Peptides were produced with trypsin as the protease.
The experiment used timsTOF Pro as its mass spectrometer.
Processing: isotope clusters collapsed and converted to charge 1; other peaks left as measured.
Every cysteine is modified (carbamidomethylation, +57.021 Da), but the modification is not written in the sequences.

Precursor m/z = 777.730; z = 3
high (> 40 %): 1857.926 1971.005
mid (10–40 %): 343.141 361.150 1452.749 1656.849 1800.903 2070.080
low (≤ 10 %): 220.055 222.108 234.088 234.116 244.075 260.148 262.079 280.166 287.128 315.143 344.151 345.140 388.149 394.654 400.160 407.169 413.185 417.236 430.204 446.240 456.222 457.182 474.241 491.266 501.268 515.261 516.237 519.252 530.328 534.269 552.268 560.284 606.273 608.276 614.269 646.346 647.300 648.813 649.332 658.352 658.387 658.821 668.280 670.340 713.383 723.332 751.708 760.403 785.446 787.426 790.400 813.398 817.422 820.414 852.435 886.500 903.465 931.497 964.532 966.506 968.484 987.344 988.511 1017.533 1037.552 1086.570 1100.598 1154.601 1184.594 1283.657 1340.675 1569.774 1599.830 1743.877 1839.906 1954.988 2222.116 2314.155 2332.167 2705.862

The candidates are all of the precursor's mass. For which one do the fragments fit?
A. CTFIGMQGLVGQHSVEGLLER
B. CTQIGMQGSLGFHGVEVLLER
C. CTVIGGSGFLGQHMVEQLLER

C.

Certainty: fairly high, 90%
Ions assigned: 1857.926: y17 | 1971.005: y18 | 2070.080: y19 | 1800.903: y16 | 361.150: b3 | 343.141: b3-H2O | 1656.849: y14 | 1452.749: y12 | 1839.906: y17-H2O | 1743.877: y15 | 1154.601: y9 | 1017.533: y8 | 886.500: y7 | 787.426: y6 | 446.240: a4 | 474.241: b4 | 658.387: y5 | 244.075: b2-H2O | 670.340: y11²⁺ | 1599.830: y13 | 820.414: y14-NH3²⁺ | 530.328: y4 | 456.222: b4-H2O | 648.813: b13-H2O²⁺ | 234.088: a2 | 723.332: b14²⁺